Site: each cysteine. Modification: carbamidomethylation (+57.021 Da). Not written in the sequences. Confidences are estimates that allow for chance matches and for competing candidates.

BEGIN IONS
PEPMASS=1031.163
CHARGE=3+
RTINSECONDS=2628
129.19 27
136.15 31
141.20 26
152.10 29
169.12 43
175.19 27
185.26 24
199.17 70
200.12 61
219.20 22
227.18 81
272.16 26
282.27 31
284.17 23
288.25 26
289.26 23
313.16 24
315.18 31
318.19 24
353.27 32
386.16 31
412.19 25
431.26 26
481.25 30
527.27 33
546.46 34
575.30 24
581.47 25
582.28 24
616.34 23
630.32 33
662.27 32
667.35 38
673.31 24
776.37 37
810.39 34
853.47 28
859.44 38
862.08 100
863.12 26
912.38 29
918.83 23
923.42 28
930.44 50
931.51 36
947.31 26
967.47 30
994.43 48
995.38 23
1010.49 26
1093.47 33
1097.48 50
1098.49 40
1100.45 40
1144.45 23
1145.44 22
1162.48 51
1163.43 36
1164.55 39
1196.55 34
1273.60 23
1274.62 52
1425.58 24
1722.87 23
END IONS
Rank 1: LVAM(+15.99)TGDGTNDAPALAQADVAVAM(+15.99)NSGTQAAK 90%
Mods: oxidation on M4 and oxidation on M24
Chemical formula: C126H211N37O49S2
Protein: Potassium-transporting ATPase ATP-binding subunit (kdpB, Q8X9F9)
Taxon: Escherichia coli
Precursor neutral mass: 3090.467 Da
Assignments:
* 1162.48 = b12
* 994.43 = y10
* 1164.55 = y12
* 776.37 = y8
* 1163.43 = b12 iso1
* 1093.47 = y11
* 662.27 = y7
* 923.42 = y9
* 272.16 = y3-NH3
* 431.26 = b4
* 288.25 = y6^2
* 1425.58 = b15-H2O
* 185.26 = a2
* 575.30 = y6
* 995.38 = y10 iso1
* 1144.45 = b12-H2O
* 284.17 = b3

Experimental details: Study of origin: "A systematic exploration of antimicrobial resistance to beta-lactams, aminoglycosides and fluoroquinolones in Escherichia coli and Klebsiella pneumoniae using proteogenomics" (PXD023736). Derived from Escherichia coli. Sample details: material: cell pellet; medium: Mueller-Hinton II broth; time: overnight culture. The proteins were cleaved with trypsin. Spectra were acquired by HCD fragmentation; the instrument was Orbitrap Fusion Lumos. Fragment masses are of low resolution, good to about 0.5 m/z.